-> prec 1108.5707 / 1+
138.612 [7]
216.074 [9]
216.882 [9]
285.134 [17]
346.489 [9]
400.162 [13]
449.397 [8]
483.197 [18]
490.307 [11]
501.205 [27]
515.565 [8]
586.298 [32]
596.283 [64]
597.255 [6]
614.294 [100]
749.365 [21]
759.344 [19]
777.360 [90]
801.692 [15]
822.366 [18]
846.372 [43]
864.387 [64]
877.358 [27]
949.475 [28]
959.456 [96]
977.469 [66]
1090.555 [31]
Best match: HFDTIYSIL
Estimated confidence: almost certain
PTMs: none | Precursor error: +3.0 ppm | Intensity explained: 85% | Protein: Condensin complex subunit 1 (NCAPD2, Q15021) | Protein positions: 59-67 | Neutral mass: 1107.563 Da | Order not fixed by the main ion series: H1-F2
Peak annotations:
138.612 [7] <unknown>
216.074 [9] <unknown>
216.882 [9] <unknown>
285.134 [17] <b2>
346.489 [9] <unknown>
400.162 [13] <b3>
449.397 [8] <unknown>
483.197 [18] <b4-18>
490.307 [11] <unknown>
501.205 [27] <b4>
515.565 [8] <unknown>
586.298 [32] <a5>
596.283 [64] <b5-18>
597.255 [6] <unknown>
614.294 [100] <b5>
749.365 [21] <a6>
759.344 [19] <b6-18>
777.360 [90] <b6>
801.692 [15] <unknown>
822.366 [18] <unknown>
846.372 [43] <b7-18>
864.387 [64] <b7>
877.358 [27] <unknown>
949.475 [28] <a8>
959.456 [96] <b8-18>
977.469 [66] <b8>
1090.555 [31] <prec-18>

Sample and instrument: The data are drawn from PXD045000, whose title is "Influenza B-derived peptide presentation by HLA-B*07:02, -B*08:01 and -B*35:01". Sample origin: Homo sapiens. Experimental condition: strain: C1R.B*07:02; material: B-lymphoblastoid cells; genotype: transfected with HLA-B*07:02; treatment: uninfected; extract: HLA class I peptides immunopurified with W6/32 antibody; fraction: pool 5. Enzyme field: none; sample not digested. Spectrometer: Q Exactive.